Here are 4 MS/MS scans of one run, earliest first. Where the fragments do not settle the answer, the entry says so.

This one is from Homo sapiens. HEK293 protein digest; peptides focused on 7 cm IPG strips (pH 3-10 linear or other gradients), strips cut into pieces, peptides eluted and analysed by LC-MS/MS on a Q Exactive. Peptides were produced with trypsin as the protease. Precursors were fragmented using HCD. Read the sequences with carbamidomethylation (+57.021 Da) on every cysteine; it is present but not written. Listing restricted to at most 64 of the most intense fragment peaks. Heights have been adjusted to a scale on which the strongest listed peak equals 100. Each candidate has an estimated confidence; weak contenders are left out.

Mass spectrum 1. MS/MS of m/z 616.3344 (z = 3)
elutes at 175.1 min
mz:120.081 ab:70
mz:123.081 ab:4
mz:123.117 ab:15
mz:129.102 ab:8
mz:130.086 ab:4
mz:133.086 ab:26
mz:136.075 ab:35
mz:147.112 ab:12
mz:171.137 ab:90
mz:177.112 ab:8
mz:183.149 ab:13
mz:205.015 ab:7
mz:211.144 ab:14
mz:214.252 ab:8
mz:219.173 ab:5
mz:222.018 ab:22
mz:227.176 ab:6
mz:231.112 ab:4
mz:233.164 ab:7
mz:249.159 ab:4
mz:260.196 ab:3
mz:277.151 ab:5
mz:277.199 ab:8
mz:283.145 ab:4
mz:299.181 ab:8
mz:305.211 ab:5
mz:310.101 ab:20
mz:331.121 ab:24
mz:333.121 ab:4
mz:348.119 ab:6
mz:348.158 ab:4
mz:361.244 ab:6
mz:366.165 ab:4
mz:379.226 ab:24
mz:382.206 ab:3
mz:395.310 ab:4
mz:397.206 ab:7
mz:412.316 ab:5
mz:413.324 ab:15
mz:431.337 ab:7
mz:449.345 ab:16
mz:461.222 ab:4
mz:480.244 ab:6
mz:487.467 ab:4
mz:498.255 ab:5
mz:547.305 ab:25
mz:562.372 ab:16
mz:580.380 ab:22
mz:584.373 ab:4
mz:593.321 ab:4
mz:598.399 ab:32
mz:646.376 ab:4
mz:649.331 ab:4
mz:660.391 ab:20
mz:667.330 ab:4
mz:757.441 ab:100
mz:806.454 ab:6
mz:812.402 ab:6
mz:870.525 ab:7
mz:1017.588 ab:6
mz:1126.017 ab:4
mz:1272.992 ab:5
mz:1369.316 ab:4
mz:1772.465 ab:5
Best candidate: LGFFTTYFLPLAN[Deamidated]TLK
Confidence in the match: confident, 99%
Modifications: deamidation on N13; Calculated monoisotopic mass: 1845.9917 Da; Mass error: -5.6 ppm
Matched peaks:
mz:120.081 ab:70 "immonium F"
mz:123.081 ab:4 "unknown"
mz:123.117 ab:15 "unknown"
mz:129.102 ab:8 "y1-H2O"
mz:130.086 ab:4 "y1-NH3"
mz:133.086 ab:26 "unknown"
mz:136.075 ab:35 "immonium Y"
mz:147.112 ab:12 "y1"
mz:171.137 ab:90 "unknown"
mz:177.112 ab:8 "unknown"
mz:183.149 ab:13 "unknown"
mz:205.015 ab:7 "unknown"
mz:211.144 ab:14 "unknown"
mz:214.252 ab:8 "unknown"
mz:219.173 ab:5 "unknown"
mz:222.018 ab:22 "unknown"
mz:227.176 ab:6 "unknown"
mz:231.112 ab:4 "unknown"
mz:233.164 ab:7 "unknown"
mz:249.159 ab:4 "unknown"
mz:260.196 ab:3 "y2"
mz:277.151 ab:5 "unknown"
mz:277.199 ab:8 "unknown"
mz:283.145 ab:4 "unknown"
mz:299.181 ab:8 "unknown"
mz:305.211 ab:5 "unknown"
mz:310.101 ab:20 "unknown"
mz:331.121 ab:24 "unknown"
mz:333.121 ab:4 "unknown"
mz:348.119 ab:6 "unknown"
mz:348.158 ab:4 "unknown"
mz:361.244 ab:6 "y3"
mz:366.165 ab:4 "int(TTY)"
mz:379.226 ab:24 "y7++"
mz:382.206 ab:3 "unknown"
mz:395.310 ab:4 "unknown"
mz:397.206 ab:7 "int(PLAN[Deamidated])"
mz:412.316 ab:5 "unknown"
mz:413.324 ab:15 "unknown"
mz:431.337 ab:7 "unknown"
mz:449.345 ab:16 "unknown"
mz:461.222 ab:4 "unknown"
mz:480.244 ab:6 "unknown"
mz:487.467 ab:4 "unknown"
mz:498.255 ab:5 "int(PLAN[Deamidated]T)"
mz:547.305 ab:25 "y5"
mz:562.372 ab:16 "unknown"
mz:580.380 ab:22 "unknown"
mz:584.373 ab:4 "unknown"
mz:593.321 ab:4 "unknown"
mz:598.399 ab:32 "unknown"
mz:646.376 ab:4 "unknown"
mz:649.331 ab:4 "b6-H2O"
mz:660.391 ab:20 "y6"
mz:667.330 ab:4 "unknown"
mz:757.441 ab:100 "y7"
mz:806.454 ab:6 "unknown"
mz:812.402 ab:6 "unknown"
mz:870.525 ab:7 "y8"
mz:1017.588 ab:6 "y9"
mz:1126.017 ab:4 "unknown"
mz:1272.992 ab:5 "unknown"
mz:1369.316 ab:4 "unknown"
mz:1772.465 ab:5 "unknown"

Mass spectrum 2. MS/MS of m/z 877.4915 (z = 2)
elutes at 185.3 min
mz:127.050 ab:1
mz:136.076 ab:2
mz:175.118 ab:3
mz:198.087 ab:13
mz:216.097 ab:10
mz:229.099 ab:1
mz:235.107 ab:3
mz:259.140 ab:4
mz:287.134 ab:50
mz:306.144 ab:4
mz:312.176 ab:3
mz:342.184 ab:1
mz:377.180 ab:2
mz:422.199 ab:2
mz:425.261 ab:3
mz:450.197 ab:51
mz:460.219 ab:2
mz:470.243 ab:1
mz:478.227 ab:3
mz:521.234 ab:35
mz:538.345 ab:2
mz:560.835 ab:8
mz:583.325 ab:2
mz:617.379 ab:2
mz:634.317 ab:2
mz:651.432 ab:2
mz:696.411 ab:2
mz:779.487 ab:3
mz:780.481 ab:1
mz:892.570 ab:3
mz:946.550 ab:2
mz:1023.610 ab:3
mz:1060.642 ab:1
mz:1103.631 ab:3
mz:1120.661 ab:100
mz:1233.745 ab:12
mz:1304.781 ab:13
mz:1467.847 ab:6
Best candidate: [Carbamyl]-TAAYAIPMLQLLLHR
Confidence in the match: confident, 99%
Modifications: carbamylation on the N-terminus; Calculated monoisotopic mass: 1752.9709 Da; Mass error: -1.4 ppm
Matched peaks:
mz:127.050 ab:1 "unknown"
mz:136.076 ab:2 "immonium Y"
mz:175.118 ab:3 "y1"
mz:198.087 ab:13 "b2-H2O"
mz:216.097 ab:10 "b2"
mz:229.099 ab:1 "int(PM)"
mz:235.107 ab:3 "int(AY)"
mz:259.140 ab:4 "a3"
mz:287.134 ab:50 "b3"
mz:306.144 ab:4 "int(AAY)"
mz:312.176 ab:3 "y2"
mz:342.184 ab:1 "int(IPM)"
mz:377.180 ab:2 "int(AAYA)"
mz:422.199 ab:2 "a4"
mz:425.261 ab:3 "y3"
mz:450.197 ab:51 "b4"
mz:460.219 ab:2 "unknown"
mz:470.243 ab:1 "int(PMLQ)"
mz:478.227 ab:3 "unknown"
mz:521.234 ab:35 "b5"
mz:538.345 ab:2 "y4"
mz:560.835 ab:8 "y9++"
mz:583.325 ab:2 "int(PMLQL)"
mz:617.379 ab:2 "y10++"
mz:634.317 ab:2 "b6"
mz:651.432 ab:2 "y5"
mz:696.411 ab:2 "int(PMLQLL)"
mz:779.487 ab:3 "y6"
mz:780.481 ab:1 "unknown"
mz:892.570 ab:3 "y7"
mz:946.550 ab:2 "unknown"
mz:1023.610 ab:3 "y8"
mz:1060.642 ab:1 "unknown"
mz:1103.631 ab:3 "y9-NH3"
mz:1120.661 ab:100 "y9"
mz:1233.745 ab:12 "y10"
mz:1304.781 ab:13 "y11"
mz:1467.847 ab:6 "y12"

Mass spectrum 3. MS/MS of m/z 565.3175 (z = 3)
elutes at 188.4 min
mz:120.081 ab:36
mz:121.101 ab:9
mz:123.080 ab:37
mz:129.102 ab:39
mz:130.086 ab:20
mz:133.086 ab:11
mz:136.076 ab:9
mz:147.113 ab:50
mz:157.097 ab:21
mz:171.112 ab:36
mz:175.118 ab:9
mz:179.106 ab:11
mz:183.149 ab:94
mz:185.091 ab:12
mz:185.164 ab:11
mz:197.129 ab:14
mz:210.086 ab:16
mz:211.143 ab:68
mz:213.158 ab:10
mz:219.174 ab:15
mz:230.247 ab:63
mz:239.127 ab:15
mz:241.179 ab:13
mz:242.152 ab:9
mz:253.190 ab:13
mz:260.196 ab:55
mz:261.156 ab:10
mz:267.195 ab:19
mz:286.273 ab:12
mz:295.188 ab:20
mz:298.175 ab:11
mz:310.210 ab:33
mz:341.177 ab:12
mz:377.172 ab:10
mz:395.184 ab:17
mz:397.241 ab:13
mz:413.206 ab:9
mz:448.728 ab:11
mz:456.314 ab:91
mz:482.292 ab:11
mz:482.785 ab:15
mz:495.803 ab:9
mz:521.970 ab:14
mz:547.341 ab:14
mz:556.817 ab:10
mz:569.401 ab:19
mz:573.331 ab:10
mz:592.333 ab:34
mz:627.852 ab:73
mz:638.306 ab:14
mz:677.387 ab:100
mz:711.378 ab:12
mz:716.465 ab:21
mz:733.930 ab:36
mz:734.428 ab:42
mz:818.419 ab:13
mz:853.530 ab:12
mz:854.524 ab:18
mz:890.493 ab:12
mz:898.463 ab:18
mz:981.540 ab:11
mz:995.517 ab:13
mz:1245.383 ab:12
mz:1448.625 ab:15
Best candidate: [Carbamyl]-SPLVAAMQHFLPVLK
Confidence in the match: confident, 99%
Modifications: carbamylation on the N-terminus; Calculated monoisotopic mass: 1692.9385 Da; Mass error: -4.6 ppm
Matched peaks:
mz:120.081 ab:36 "immonium F"
mz:121.101 ab:9 "unknown"
mz:123.080 ab:37 "unknown"
mz:129.102 ab:39 "y1-H2O"
mz:130.086 ab:20 "y1-NH3"
mz:133.086 ab:11 "unknown"
mz:136.076 ab:9 "unknown"
mz:147.113 ab:50 "y1"
mz:157.097 ab:21 "unknown"
mz:171.112 ab:36 "unknown"
mz:175.118 ab:9 "unknown"
mz:179.106 ab:11 "unknown"
mz:183.149 ab:94 "unknown"
mz:185.091 ab:12 "unknown"
mz:185.164 ab:11 "unknown"
mz:197.129 ab:14 "unknown"
mz:210.086 ab:16 "b2-H2O"
mz:211.143 ab:68 "unknown"
mz:213.158 ab:10 "unknown"
mz:219.174 ab:15 "unknown"
mz:230.247 ab:63 "unknown"
mz:239.127 ab:15 "unknown"
mz:241.179 ab:13 "unknown"
mz:242.152 ab:9 "unknown"
mz:253.190 ab:13 "unknown"
mz:260.196 ab:55 "y2"
mz:261.156 ab:10 "unknown"
mz:267.195 ab:19 "unknown"
mz:286.273 ab:12 "unknown"
mz:295.188 ab:20 "unknown"
mz:298.175 ab:11 "unknown"
mz:310.210 ab:33 "int(PLV)"
mz:341.177 ab:12 "b3"
mz:377.172 ab:10 "unknown"
mz:395.184 ab:17 "unknown"
mz:397.241 ab:13 "unknown"
mz:413.206 ab:9 "unknown"
mz:448.728 ab:11 "unknown"
mz:456.314 ab:91 "y4"
mz:482.292 ab:11 "unknown"
mz:482.785 ab:15 "y8-NH3++"
mz:495.803 ab:9 "unknown"
mz:521.970 ab:14 "y14+++"
mz:547.341 ab:14 "unknown"
mz:556.817 ab:10 "y9++"
mz:569.401 ab:19 "y5"
mz:573.331 ab:10 "unknown"
mz:592.333 ab:34 "y10++"
mz:627.852 ab:73 "y11++"
mz:638.306 ab:14 "unknown"
mz:677.387 ab:100 "y12++"
mz:711.378 ab:12 "unknown"
mz:716.465 ab:21 "y6"
mz:733.930 ab:36 "y13++"
mz:734.428 ab:42 "y13++ isotope"
mz:818.419 ab:13 "unknown"
mz:853.530 ab:12 "y7"
mz:854.524 ab:18 "unknown"
mz:890.493 ab:12 "unknown"
mz:898.463 ab:18 "unknown"
mz:981.540 ab:11 "unknown"
mz:995.517 ab:13 "unknown"
mz:1245.383 ab:12 "unknown"
mz:1448.625 ab:15 "unknown"

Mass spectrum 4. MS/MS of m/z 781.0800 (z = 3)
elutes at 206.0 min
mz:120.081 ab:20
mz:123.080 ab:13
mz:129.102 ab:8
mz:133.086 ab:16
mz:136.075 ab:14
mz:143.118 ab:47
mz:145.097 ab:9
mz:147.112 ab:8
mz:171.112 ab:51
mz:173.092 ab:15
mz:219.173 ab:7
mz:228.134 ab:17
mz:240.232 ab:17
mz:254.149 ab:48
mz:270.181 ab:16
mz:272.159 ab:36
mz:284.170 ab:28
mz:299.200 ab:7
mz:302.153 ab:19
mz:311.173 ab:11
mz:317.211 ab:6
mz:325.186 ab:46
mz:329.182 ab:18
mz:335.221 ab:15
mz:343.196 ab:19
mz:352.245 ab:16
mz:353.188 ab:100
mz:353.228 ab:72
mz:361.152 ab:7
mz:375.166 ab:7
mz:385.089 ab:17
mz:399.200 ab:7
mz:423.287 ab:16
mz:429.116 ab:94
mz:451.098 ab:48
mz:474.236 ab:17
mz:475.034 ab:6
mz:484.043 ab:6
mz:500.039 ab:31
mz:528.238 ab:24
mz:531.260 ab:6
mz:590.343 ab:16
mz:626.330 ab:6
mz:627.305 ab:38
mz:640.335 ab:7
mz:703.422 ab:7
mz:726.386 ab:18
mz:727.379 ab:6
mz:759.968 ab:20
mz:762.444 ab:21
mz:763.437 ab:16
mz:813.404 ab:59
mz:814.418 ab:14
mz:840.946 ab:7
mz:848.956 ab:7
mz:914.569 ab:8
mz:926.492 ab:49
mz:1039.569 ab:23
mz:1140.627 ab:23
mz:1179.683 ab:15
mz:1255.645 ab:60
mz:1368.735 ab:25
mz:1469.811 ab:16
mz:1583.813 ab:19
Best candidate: AVTAMGILNTIDTLLSVVEDHK via the M+1 peak
Confidence in the match: possible, 60%
Competing matches: AVTAMGILN[Deamidated]TIDTLLSVVEDHK [unlikely, 30%]
Matched peaks, assuming the first:
mz:120.081 ab:20 "unknown"
mz:123.080 ab:13 "unknown"
mz:129.102 ab:8 "y1-H2O"
mz:133.086 ab:16 "unknown"
mz:136.075 ab:14 "unknown"
mz:143.118 ab:47 "a2"
mz:145.097 ab:9 "int(TA-CO)"
mz:147.112 ab:8 "y1"
mz:171.112 ab:51 "b2"
mz:173.092 ab:15 "int(TA)"
mz:219.173 ab:7 "unknown"
mz:228.134 ab:17 "int(LN)"
mz:240.232 ab:17 "unknown"
mz:254.149 ab:48 "b3-H2O"
mz:270.181 ab:16 "unknown"
mz:272.159 ab:36 "b3"
mz:284.170 ab:28 "y2"
mz:299.200 ab:7 "unknown"
mz:302.153 ab:19 "int(MGI)"
mz:311.173 ab:11 "int(LNT-H2O)"
mz:317.211 ab:6 "unknown"
mz:325.186 ab:46 "b4-H2O"
mz:329.182 ab:18 "int(LNT)"
mz:335.221 ab:15 "unknown"
mz:343.196 ab:19 "b4"
mz:352.245 ab:16 "unknown"
mz:353.188 ab:100 "unknown"
mz:353.228 ab:72 "unknown"
mz:361.152 ab:7 "int(TAMG)"
mz:375.166 ab:7 "unknown"
mz:385.089 ab:17 "unknown"
mz:399.200 ab:7 "y3"
mz:423.287 ab:16 "unknown"
mz:429.116 ab:94 "unknown"
mz:451.098 ab:48 "unknown"
mz:474.236 ab:17 "b5"
mz:475.034 ab:6 "unknown"
mz:484.043 ab:6 "unknown"
mz:500.039 ab:31 "unknown"
mz:528.238 ab:24 "y4"
mz:531.260 ab:6 "b6"
mz:590.343 ab:16 "unknown"
mz:626.330 ab:6 "b7-H2O"
mz:627.305 ab:38 "y5"
mz:640.335 ab:7 "unknown"
mz:703.422 ab:7 "unknown"
mz:726.386 ab:18 "y6"
mz:727.379 ab:6 "unknown"
mz:759.968 ab:20 "unknown"
mz:762.444 ab:21 "unknown"
mz:763.437 ab:16 "unknown"
mz:813.404 ab:59 "y7"
mz:814.418 ab:14 "unknown"
mz:840.946 ab:7 "unknown"
mz:848.956 ab:7 "y15++"
mz:914.569 ab:8 "unknown"
mz:926.492 ab:49 "y8"
mz:1039.569 ab:23 "y9"
mz:1140.627 ab:23 "y10"
mz:1179.683 ab:15 "unknown"
mz:1255.645 ab:60 "y11"
mz:1368.735 ab:25 "y12"
mz:1469.811 ab:16 "unknown"
mz:1583.813 ab:19 "y14"